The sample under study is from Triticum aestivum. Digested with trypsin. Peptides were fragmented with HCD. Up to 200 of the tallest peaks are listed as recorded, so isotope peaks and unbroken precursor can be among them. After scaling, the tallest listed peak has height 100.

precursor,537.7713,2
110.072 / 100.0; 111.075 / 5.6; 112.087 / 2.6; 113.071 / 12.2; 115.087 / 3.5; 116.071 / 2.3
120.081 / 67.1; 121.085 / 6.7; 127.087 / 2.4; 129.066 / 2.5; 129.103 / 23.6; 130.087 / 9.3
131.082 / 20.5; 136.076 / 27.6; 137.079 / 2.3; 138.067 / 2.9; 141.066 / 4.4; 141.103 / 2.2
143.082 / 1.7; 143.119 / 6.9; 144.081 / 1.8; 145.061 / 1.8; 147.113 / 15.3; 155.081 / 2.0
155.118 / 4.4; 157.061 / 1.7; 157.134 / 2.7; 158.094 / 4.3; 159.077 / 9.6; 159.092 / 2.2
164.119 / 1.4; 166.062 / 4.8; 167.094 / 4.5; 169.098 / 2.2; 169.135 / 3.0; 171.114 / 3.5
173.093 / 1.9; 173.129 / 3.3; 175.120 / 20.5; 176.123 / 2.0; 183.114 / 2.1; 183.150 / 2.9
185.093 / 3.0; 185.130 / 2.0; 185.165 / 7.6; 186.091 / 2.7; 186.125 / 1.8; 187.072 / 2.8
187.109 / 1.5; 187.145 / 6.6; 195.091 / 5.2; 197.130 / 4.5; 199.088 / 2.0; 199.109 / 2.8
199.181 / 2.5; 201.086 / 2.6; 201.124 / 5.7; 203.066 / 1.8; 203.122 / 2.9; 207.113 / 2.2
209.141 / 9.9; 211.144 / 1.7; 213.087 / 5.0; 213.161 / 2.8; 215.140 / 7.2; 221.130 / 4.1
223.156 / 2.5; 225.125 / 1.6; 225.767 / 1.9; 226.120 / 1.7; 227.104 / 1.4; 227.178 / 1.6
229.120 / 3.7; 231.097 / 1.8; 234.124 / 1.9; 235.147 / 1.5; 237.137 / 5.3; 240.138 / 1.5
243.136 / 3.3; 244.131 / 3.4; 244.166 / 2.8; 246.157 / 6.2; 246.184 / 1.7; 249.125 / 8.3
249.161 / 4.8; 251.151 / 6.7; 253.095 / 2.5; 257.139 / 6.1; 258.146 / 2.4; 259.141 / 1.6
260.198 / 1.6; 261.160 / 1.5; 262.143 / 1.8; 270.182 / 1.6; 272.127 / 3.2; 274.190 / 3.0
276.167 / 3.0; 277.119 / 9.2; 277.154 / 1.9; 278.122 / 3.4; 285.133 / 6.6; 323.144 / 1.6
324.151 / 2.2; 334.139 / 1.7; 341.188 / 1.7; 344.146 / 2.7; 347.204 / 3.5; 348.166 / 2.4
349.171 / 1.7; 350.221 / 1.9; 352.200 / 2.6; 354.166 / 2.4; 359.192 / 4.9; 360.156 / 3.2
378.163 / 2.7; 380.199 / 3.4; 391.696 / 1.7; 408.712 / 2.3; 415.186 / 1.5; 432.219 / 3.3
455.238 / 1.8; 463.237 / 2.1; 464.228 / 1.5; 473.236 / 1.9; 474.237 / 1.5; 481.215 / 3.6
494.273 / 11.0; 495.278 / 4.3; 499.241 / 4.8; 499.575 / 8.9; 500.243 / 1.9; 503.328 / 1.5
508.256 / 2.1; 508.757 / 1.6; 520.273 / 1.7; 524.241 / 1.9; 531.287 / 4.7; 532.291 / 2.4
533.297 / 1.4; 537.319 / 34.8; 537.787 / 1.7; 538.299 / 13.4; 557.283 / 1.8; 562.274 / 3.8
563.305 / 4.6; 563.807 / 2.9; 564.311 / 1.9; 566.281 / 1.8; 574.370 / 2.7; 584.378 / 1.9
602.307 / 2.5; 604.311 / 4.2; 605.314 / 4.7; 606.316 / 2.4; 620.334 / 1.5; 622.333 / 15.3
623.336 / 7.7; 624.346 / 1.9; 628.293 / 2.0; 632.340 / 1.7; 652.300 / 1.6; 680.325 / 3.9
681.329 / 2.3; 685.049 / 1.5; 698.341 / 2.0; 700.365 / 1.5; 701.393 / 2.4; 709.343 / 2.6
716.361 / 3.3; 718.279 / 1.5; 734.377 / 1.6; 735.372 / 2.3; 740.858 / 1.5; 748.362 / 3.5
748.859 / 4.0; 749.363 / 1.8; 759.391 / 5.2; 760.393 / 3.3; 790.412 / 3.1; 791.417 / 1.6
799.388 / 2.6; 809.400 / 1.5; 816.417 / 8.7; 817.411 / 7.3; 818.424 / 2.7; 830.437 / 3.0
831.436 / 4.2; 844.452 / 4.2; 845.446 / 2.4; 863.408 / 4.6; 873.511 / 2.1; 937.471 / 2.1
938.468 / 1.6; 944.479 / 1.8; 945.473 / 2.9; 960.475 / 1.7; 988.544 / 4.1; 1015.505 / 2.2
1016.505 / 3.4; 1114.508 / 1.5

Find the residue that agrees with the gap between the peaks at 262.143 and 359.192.
Peak-to-peak difference 97.049; matches proline (P), residue mass 97.053.

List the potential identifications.
HFGLFNPDK
Conf.: very likely, 90%

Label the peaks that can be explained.
110.072 = imm H; 120.081 = imm F; 129.103 = y(1)-H2O; 147.113 = y(1); 130.087 = y(1)-NH3; 121.085 = imm F M+1; 285.133 = b(2); 257.139 = a(2); 111.075 = imm H M+1; 359.192 = y(3); 244.131 = y(2)-H2O; 716.361 = b(6); 790.412 = y(7); 602.307 = b(5); 324.151 = b(3)-H2O; 937.471 = y(8); 698.341 = b(6)-H2O; 473.236 = y(4); 262.143 = y(2); 455.238 = b(4); 341.188 = y(3)-H2O; 791.417 = y(7) M+1; 938.468 = y(8) M+1
Another precursor seems to contribute: GTFETIHVEDAQGHQFATR (4+, m/z 536.76): 159.077 = b(2); 175.120 = y(1); 276.167 = y(2); 347.204 = y(3); 494.273 = y(4); 622.333 = y(5); 759.391 = y(6); 1015.505 = y(9)